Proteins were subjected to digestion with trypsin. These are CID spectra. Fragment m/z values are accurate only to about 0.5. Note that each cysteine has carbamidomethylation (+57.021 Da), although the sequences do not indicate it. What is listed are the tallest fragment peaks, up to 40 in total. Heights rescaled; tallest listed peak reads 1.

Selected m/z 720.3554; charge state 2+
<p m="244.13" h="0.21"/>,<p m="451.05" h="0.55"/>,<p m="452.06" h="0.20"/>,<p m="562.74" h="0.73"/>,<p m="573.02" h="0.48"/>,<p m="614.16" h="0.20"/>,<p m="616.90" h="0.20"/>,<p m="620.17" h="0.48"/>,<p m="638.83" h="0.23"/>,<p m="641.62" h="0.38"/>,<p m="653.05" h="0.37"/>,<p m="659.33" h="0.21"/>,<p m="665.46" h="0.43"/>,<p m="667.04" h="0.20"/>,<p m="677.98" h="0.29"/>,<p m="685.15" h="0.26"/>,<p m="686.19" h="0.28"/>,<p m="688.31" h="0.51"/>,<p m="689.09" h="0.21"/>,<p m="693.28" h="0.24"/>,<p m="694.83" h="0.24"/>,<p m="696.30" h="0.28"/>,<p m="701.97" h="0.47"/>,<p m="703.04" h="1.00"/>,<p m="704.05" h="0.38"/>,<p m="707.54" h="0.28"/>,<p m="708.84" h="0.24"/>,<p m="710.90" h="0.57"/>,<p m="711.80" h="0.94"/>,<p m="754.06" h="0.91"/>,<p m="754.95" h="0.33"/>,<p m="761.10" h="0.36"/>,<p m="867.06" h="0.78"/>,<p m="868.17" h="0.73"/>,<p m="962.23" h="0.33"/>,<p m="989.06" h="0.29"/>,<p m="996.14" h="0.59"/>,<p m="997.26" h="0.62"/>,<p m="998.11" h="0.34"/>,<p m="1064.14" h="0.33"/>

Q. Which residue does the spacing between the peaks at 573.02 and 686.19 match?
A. The distance between the peaks is 113.17, which fits the residue mass of leucine or isoleucine (L/I), 113.08.

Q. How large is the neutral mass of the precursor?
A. Taking the proton mass 1.00728 off the m/z and then multiplying by 2 gives 1438.696 Da.

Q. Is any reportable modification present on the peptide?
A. No reportable modification.

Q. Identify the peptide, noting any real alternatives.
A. SLDKELTSDFER (prob. 99%)

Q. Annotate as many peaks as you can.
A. 451.05: y3 +FER, 653.05: y5 +SD, 754.06: y6 +T, 867.06: y7 +L, 996.14: y8 +E, 562.74: y9^2 +K, 620.17: y10^2 +D, 573.02: b5, 686.19: b6 +L, 989.06: b9 +TSD, 710.90: prec-18^2, 452.06: y3 13C, 754.95: y6 13C

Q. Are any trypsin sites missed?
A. The chain stayed uncut after K4, which makes 1.

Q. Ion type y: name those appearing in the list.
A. y3, y5, y6, y7, y8, y9 and y10.

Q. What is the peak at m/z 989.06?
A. The identity of the m/z 989.06 peak is b9: the first 9 residues (SLDKELTSD), charge 1+.